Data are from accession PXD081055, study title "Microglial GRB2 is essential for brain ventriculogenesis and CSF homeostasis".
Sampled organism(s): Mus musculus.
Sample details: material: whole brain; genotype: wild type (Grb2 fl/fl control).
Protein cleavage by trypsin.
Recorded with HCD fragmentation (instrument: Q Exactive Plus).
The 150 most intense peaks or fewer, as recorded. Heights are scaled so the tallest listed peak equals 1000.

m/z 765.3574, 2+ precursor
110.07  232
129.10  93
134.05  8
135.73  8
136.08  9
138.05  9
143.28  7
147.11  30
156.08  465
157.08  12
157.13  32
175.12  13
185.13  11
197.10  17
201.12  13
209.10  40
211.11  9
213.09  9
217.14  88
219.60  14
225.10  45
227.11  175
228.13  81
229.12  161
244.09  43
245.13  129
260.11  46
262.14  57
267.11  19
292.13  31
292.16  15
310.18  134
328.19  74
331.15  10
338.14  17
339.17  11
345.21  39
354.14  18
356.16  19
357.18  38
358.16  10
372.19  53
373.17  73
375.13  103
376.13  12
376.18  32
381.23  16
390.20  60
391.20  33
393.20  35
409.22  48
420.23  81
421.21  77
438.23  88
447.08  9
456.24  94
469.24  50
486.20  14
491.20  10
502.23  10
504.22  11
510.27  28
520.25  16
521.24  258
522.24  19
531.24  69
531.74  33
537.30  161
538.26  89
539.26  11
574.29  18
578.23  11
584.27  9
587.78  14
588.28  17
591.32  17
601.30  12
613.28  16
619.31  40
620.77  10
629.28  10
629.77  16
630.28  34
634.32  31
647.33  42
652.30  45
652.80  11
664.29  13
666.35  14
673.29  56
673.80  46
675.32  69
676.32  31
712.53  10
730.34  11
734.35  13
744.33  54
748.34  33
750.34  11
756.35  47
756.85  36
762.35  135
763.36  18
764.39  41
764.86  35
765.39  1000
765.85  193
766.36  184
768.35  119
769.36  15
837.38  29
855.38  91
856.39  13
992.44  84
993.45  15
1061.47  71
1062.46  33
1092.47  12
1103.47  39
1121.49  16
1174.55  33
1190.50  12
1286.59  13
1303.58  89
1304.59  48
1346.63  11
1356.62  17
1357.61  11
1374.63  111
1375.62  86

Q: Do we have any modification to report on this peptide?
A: No, there is none to report.

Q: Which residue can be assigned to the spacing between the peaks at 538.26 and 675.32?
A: The difference is 137.06, which corresponds to histidine (H), residue mass 137.06.

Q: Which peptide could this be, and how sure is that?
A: AISHEHSPSDLEAH [very likely]

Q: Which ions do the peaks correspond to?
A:
156.08  y1
227.11  y2
356.16  y3
469.24  y4
584.27  y5
768.35  y7
855.38  y8
992.44  y9
1121.49  y10
629.77  y11 2+
673.29  y12 2+
185.13  b2
409.22  b4
538.26  b5
675.32  b6
762.35  b7
1061.47  b10
531.24  b10 2+
1174.55  b11
587.78  b11 2+
1303.58  b12
652.30  b12 2+
1374.63  b13
209.10  y2-H2O
338.14  y3-H2O
750.34  y7-H2O
837.38  y8-H2O
1103.47  y10-H2O
620.77  y11-H2O 2+
664.29  y12-H2O 2+
520.25  b5-H2O
744.33  b7-H2O
1356.62  b13-H2O
157.13  a2
381.23  a4
510.27  a5
647.33  a6
1346.63  a13
756.35  precursor-H2O 2+
197.10  SH-CO internal
201.12  IS internal
225.10  SH internal
229.12  DL internal
267.11  HE internal
354.14  SHE internal
358.16  DLE internal
491.20  SHEH internal
613.28  PSDLEA internal
110.07  imm. H
157.08  y1 M+1
531.74  b10 2+ M+1
539.26  b5 M+1
588.28  b11 2+ M+1
652.80  b12 2+ M+1
673.80  y12 2+ M+1
676.32  b6 M+1
756.85  precursor-H2O 2+ M+1
763.36  b7 M+1
856.39  y8 M+1
993.45  y9 M+1
1304.59  b12 M+1
1357.61  b13-H2O M+1
1375.62  b13 M+1

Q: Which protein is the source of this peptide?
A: Serine/threonine-protein phosphatase 2A 65 kDa regulatory subunit A alpha isoform (Ppp2r1a, Q76MZ3), residues 114 to 127.